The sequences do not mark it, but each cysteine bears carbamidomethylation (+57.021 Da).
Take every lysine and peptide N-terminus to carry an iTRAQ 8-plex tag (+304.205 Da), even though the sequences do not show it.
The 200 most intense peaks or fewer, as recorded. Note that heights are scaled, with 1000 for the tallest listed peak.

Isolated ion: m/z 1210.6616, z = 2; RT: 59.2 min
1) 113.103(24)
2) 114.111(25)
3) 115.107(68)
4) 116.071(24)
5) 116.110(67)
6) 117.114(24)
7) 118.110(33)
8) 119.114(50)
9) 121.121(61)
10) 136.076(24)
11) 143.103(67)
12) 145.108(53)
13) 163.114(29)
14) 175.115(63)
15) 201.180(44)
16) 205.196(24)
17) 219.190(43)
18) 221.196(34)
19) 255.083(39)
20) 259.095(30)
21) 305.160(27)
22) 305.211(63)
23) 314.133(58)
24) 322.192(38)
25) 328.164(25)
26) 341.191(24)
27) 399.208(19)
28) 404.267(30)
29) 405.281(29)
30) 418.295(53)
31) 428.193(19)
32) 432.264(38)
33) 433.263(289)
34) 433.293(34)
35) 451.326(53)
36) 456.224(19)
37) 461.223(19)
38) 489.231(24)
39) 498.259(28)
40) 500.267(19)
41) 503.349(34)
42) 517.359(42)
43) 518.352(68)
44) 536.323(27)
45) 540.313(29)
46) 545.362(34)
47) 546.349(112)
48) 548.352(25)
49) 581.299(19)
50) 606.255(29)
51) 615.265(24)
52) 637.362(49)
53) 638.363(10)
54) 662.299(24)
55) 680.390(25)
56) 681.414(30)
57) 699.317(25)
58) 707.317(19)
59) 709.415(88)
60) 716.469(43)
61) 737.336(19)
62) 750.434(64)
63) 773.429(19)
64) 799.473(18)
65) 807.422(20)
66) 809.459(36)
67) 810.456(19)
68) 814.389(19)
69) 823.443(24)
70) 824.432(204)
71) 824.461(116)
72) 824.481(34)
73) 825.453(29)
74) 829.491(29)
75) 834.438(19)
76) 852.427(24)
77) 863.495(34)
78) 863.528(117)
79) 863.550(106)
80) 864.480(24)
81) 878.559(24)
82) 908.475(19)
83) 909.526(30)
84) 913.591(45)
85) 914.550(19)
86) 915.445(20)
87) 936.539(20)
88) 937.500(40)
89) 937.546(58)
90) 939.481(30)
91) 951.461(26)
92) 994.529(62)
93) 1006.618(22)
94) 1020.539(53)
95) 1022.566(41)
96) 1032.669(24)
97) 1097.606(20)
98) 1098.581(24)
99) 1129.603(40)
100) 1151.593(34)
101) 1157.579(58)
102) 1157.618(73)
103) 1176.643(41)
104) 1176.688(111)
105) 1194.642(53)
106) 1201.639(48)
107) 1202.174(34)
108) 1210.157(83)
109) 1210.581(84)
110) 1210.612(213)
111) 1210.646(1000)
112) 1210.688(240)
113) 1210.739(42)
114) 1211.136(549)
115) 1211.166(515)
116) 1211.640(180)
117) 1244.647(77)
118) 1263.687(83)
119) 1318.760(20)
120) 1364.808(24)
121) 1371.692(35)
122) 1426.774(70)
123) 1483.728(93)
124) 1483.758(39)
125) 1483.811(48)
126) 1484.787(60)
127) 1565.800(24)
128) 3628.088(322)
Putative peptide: QLYDLGYSPTDIITTIFR
Reliability: confident, 99%
Mods: only the fixed ones
Chemical formula: C105[13C]7H174N25[15N]O33
Calculated mass: 2419.2942 Da
Error: +6.0 ppm
Explained intensity: 40%
Bonds covered: 15 of 17
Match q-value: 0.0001
Observed mass: 2419.309 Da
Assigned peaks: 113.103 (reporter ion); 114.111 (reporter ion); 115.107 (reporter ion); 116.110 (reporter ion); 117.114 (reporter ion); 118.110 (reporter ion); 119.114 (reporter ion); 121.121 (reporter ion); 136.076 (imm Y); 175.115 (y1); 305.160 (y2-NH3); 305.211 (cleaved tag); 314.133 (int PTD); 322.192 (y2); 405.281 (a1); 433.263 (b1); 518.352 (a2); 536.323 (y4); 540.313 (y9^2); 546.349 (b2); 637.362 (y5); 638.363 (y5 iso1); 681.414 (a3); 709.415 (b3); 750.434 (y6); 807.422 (b4-NH3); 824.432 (b4); 863.528 (y7); 909.526 (a5); 937.546 (b5); 994.529 (y17^2); 1157.618 (b7); 1176.643 (y10); 1201.639 (precursor-H2O^2); 1210.646 (precursor^2); 1244.647 (b8); 1263.687 (y11); 1426.774 (y12); 1483.758 (y13)

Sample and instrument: Species sampled: Arachis hypogaea. Recorded for this sample: run type: fraction series; material: shell; extract: high-pH reversed-phase peptide fraction; itraq channels: mixed treatment conditions. The proteins were cleaved with trypsin. Run on TripleTOF 5600.